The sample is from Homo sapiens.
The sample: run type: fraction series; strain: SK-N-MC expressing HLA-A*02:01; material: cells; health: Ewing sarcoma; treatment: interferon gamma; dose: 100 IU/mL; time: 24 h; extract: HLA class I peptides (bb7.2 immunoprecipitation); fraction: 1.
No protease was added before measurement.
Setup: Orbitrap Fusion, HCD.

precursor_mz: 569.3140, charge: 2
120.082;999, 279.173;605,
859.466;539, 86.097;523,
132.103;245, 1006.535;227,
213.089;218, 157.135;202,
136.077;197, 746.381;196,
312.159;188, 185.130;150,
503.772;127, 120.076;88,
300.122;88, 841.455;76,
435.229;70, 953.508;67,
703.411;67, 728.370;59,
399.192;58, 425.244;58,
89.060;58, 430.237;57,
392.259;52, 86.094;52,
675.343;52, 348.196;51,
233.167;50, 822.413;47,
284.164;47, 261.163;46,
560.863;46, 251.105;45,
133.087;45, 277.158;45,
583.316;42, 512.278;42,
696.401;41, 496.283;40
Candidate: ALYSPDVIFL
Probability correct: 0.99
Chemical formula: C56H84N10O15
Theoretical neutral mass: 1136.6118 Da
Error: +1.5 ppm
Explained intensity: 86%
Bonds covered: 6 of 9
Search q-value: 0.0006
Species: Homo sapiens
Measured neutral mass: 1136.613 Da
Residues the ladder does not order: A1-L2, P5-V7
Peak labels:
* 120.082 = immonium F
* 279.173 = y(2)
* 859.466 = b(8)
* 86.097 = immonium L/I
* 132.103 = y(1)
* 1006.535 = b(9)
* 213.089 = internal-PD
* 157.135 = a(2)
* 136.077 = immonium Y
* 746.381 = b(7)
* 312.159 = internal-PDV
* 185.130 = b(2)
* 300.122 = internal-SPD
* 841.455 = b(8)-H2O
* 435.229 = b(4)
* 953.508 = y(8)
* 703.411 = y(6)
* 728.370 = b(7)-H2O
* 399.192 = internal-SPDV
* 425.244 = internal-PDVI
* 392.259 = y(3)
* 348.196 = b(3)
* 261.163 = y(2)-H2O
* 251.105 = internal-YS
* 277.158 = internal-LY